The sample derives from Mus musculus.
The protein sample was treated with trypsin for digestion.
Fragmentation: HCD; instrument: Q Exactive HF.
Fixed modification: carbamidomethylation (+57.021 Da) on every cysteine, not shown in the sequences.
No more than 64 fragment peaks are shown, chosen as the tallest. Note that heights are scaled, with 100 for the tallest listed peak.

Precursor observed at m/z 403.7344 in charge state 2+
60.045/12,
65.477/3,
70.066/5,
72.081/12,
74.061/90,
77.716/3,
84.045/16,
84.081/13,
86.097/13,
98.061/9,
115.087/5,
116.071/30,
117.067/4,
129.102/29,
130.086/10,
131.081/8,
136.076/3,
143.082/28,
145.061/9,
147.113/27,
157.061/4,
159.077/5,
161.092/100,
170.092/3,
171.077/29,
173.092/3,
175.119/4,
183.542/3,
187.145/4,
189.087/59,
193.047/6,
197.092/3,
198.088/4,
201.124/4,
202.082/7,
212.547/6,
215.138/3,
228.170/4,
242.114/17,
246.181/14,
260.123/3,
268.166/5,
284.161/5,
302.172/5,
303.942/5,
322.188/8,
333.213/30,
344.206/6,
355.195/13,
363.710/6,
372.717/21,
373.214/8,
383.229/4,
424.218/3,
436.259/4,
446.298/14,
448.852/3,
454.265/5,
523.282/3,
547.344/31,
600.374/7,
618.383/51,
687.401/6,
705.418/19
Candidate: TSATLSVK
Assignment confidence: 99%
Also possible: none in contention
Calculated monoisotopic mass: 805.4545 Da
Intensity explained: 72%
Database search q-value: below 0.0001
Source protein: Obscurin (Obscn, A2AAJ9)
Organism: Mus musculus
Measured neutral mass: 805.454 Da
Annotation: 60.045 = imm S, 72.081 = imm V, 74.061 = a1, 84.081 = imm K-NH3, 86.097 = imm L/I, 129.102 = y1-H2O, 130.086 = y1-NH3, 131.081 = int SA-CO, 147.113 = y1, 159.077 = int SA, 161.092 = a2, 171.077 = b2-H2O, 173.092 = int AT, 189.087 = b2, 201.124 = int LS, 215.138 = y4-NH3²⁺, 228.170 = y2-H2O, 242.114 = b3-H2O, 246.181 = y2, 260.123 = b3, 284.161 = int TLS-H2O, 302.172 = int TLS, 333.213 = y3, 344.206 = y7-H2O²⁺, 446.298 = y4, 547.344 = y5, 600.374 = y6-H2O, 618.383 = y6, 687.401 = y7-H2O, 705.418 = y7